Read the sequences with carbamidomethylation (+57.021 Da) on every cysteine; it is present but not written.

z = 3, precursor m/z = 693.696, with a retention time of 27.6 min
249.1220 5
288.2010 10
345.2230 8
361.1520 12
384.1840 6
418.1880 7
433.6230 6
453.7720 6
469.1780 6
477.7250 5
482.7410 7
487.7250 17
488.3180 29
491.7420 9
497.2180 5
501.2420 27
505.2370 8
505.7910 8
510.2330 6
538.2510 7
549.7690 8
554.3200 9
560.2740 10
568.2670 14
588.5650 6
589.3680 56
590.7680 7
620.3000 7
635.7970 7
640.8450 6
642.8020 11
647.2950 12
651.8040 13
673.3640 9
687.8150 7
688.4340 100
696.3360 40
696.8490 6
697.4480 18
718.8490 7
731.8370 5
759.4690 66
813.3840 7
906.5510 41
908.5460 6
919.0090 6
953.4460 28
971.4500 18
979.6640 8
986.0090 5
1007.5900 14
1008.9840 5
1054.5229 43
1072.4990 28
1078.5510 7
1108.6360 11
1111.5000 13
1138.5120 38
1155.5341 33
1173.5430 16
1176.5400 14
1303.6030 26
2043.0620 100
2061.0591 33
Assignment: SRQEPSQGTTTFAVTSILR
Confidence: 99%
Runners-up: none close
Formula: C88H147N27O31
Calculated monoisotopic mass: 2078.0756 Da
Share of listed intensity explained: 52%
Species: Homo sapiens
Observed mass: 2078.066 Da
Peptide ends: one end was not made by the enzyme
Fragment matches:
y2+	288.20
y4+	488.32
y5+	589.37
y6+	688.43
y7+	759.47
y8+	906.55
y8++	453.77
y9+	1007.59
y10+	1108.64
b4+	501.24
b7+	813.38
b9+	971.45
b10+	1072.50
b11+	1173.54
b13++	696.34
b9-H2O+	953.45
b9-NH3++	477.73
b11-H2O+	1155.53
b12-NH3+	1303.60
b12-H2O++	651.80
b13-NH3++	687.82
TF internal	249.12

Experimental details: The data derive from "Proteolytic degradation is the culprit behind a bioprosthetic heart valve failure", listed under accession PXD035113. The origin of the sample is Homo sapiens. Proteolysis: trypsin. For these measurements the instrument was maXis.